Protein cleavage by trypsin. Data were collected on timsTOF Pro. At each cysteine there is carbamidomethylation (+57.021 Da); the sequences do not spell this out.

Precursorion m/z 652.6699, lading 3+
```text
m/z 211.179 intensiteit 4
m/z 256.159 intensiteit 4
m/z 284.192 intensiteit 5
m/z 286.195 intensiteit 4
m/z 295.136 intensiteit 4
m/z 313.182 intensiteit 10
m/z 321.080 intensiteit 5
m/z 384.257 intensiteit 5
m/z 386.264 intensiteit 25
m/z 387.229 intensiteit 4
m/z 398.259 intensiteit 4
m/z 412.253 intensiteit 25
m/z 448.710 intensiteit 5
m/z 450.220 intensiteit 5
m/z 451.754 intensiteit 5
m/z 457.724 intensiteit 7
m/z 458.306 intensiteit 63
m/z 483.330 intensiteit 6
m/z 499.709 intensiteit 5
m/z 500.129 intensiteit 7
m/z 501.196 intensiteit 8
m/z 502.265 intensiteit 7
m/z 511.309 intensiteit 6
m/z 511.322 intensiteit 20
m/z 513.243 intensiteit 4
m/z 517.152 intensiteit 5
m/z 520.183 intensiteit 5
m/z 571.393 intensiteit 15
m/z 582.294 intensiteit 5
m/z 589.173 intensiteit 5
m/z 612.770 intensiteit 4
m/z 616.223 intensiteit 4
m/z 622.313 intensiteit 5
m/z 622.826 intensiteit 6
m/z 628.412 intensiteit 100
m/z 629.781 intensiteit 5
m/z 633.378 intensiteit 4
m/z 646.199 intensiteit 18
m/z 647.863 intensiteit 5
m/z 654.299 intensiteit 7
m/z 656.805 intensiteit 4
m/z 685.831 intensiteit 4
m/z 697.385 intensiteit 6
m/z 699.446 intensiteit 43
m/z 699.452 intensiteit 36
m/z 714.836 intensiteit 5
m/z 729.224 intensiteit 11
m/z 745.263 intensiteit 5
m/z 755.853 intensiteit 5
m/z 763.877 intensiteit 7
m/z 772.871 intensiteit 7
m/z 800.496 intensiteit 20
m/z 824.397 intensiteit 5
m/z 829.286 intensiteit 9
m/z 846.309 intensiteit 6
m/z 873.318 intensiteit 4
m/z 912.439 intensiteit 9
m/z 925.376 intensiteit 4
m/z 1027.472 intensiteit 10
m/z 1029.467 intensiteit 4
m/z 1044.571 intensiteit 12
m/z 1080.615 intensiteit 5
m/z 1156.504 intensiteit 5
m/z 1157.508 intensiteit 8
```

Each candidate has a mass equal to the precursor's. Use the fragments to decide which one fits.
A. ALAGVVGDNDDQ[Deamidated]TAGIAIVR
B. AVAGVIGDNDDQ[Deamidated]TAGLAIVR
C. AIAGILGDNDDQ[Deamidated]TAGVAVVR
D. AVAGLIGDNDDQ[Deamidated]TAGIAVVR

A. b and y ions matched in the spectrum: 14 for A, 11 for B, 1 for C and 3 for D.

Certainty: fairly high
Matched peaks:
y5^2	286.195
b4	313.182
a5	384.257
b5	412.253
y4	458.306
a6	483.330
b6	511.322
y5	571.393
y6	628.412
y13-H2O^2	685.831
y7	699.452
y14-NH3^2	714.836
y15-H2O^2	763.877
y15^2	772.871
y8	800.496
b10	912.439
b11	1027.472
y10	1044.571
b12	1156.504